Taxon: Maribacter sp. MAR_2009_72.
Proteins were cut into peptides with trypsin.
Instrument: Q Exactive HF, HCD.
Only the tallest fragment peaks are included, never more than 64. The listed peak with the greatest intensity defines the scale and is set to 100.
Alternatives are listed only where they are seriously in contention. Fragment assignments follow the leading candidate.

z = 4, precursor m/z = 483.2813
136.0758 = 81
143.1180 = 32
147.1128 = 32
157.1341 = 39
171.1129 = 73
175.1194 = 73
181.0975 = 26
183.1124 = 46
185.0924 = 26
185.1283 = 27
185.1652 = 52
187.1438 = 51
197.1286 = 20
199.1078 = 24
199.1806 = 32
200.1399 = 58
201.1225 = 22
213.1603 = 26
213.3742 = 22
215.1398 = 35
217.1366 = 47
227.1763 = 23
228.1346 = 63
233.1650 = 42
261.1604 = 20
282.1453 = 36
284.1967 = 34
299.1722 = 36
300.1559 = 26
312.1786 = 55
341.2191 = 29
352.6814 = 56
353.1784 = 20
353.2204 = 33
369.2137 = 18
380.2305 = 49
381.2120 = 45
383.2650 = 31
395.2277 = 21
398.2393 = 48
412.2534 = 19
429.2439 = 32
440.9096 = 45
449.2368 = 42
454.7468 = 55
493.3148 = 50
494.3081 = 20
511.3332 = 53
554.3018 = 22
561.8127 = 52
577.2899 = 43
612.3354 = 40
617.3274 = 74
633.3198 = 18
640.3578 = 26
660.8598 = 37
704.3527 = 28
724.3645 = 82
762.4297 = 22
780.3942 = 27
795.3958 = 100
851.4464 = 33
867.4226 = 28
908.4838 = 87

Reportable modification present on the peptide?
No, there is none to report.

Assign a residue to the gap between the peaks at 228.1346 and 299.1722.
The residue matching the gap of 71.0376 is alanine (A), residue mass 71.0371.

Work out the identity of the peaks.
143.12 internal VA-CO
157.13 internal LA-CO
171.11 internal VA
175.12 y1
181.10 internal PT-H2O
185.13 internal LA
185.17 internal VL-CO
187.14 internal TI-CO
197.13 internal VP
199.11 internal PT
199.18 internal IL-CO
200.14 a2
213.16 internal VL
215.14 internal TI
227.18 internal IL
228.13 b2
282.15 b3-NH3
284.20 internal AVL
299.17 b3
300.16 internal PTT
312.18 y2
380.23 b4-H2O
381.21 b4-NH3
383.27 internal VAVL
398.24 b4
440.91 y11^3
449.24 y3
454.75 y7^2
493.31 b5-H2O
561.81 y9^2
577.29 y4
612.34 y10^2
660.86 y11^2
724.36 y5
795.40 y6
908.48 y7

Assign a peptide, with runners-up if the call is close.
QVAVLVPTTILAFQHHR
Confidence: 99%
Lower-ranked matches: n/a

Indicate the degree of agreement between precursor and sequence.
The m/z calculates to 483.2810, so the error is +0.6 ppm.

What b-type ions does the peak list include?
b2, b3 and b4.

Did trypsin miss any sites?
Zero.

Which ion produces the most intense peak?
m/z 795.3958 is identified as y6, representing the last 6 residues (AFQHHR), charge 1+.